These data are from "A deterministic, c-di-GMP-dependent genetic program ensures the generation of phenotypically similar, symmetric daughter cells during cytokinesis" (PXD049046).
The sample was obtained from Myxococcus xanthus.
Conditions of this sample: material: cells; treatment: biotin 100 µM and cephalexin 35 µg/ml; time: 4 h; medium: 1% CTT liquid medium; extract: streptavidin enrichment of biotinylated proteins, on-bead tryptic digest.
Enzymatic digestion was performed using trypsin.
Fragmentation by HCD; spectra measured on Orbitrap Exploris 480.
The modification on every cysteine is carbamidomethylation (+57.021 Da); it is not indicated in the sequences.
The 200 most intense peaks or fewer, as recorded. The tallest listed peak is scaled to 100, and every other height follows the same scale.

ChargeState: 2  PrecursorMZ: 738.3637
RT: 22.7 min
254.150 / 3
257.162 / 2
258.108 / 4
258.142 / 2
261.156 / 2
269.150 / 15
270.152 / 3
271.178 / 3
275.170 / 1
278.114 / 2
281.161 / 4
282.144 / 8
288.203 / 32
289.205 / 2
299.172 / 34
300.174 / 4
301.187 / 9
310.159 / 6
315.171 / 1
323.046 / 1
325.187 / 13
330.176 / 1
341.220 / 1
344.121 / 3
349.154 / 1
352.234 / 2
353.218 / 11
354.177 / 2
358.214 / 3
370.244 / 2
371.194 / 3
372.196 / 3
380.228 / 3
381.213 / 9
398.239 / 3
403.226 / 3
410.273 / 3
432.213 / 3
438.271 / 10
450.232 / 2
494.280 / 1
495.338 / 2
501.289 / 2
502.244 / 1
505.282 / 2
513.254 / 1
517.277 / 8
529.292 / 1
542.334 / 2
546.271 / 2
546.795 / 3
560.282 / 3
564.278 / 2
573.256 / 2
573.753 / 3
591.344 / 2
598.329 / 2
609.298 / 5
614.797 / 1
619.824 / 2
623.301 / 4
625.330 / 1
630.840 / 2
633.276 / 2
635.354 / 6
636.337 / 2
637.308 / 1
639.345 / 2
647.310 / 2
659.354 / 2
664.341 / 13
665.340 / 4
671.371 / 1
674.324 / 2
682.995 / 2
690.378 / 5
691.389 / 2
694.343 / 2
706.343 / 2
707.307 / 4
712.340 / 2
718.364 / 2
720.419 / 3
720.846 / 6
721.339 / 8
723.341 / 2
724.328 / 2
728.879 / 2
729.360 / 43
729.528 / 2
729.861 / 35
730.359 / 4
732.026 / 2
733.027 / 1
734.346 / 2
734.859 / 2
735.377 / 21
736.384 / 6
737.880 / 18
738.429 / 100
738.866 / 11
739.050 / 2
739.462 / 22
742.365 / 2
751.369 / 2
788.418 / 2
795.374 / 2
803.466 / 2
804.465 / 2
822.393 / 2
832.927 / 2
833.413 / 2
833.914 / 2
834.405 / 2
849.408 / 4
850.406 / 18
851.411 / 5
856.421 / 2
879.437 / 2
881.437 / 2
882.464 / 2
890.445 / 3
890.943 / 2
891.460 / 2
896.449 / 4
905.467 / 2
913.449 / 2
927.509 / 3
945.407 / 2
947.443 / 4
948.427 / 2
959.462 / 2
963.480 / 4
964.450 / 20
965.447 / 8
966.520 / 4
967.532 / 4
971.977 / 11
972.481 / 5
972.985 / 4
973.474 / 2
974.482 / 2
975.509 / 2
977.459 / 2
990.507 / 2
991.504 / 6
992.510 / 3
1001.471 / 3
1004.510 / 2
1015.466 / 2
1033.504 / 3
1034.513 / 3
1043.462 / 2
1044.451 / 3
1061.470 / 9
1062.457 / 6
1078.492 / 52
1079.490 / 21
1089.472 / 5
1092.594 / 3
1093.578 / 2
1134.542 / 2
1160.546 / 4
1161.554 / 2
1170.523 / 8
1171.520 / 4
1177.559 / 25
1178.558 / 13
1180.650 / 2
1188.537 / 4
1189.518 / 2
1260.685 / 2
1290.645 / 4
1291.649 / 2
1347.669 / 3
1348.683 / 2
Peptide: QGLVNNDAFNDLR
Reliability: 99%
Modified residues: none
Chemical formula: C62H98N20O22
Precursor error: -2.4 ppm
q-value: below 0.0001
Fragment ions: 271.178 is a(3) | 281.161 is b(3)-H2O | 282.144 is b(3)-NH3 | 288.203 is y(2) | 289.205 is y(2) iso1 | 299.172 is b(3) | 300.174 is b(3) iso1 | 344.121 is int. NND | 370.244 is a(4) | 380.228 is b(4)-H2O | 381.213 is b(4)-NH3 | 398.239 is b(4) | 403.226 is y(3) | 517.277 is y(4) | 609.298 is b(6)-NH3 | 637.308 is y(11)-NH3++ | 647.310 is y(5)-NH3 | 664.341 is y(5) | 665.340 is y(5) iso1 | 723.341 is b(7)-H2O | 724.328 is b(7)-NH3 | 729.360 is parent-H2O++ | 729.861 is parent-H2O++ iso1 | 730.359 is parent-H2O++ iso2 | 735.377 is y(6) | 736.384 is y(6) iso1 | 850.406 is y(7) | 851.411 is y(7) iso1 | 959.462 is b(9) | 964.450 is y(8) | 965.447 is y(8) iso1 | 1061.470 is y(9)-NH3 | 1078.492 is y(9) | 1079.490 is y(9) iso1 | 1170.523 is b(11)-H2O | 1171.520 is b(11)-H2O iso1 | 1177.559 is y(10) | 1178.558 is y(10) iso1 | 1188.537 is b(11) | 1290.645 is y(11) | 1291.649 is y(11) iso1 | 1347.669 is y(12) | 1348.683 is y(12) iso1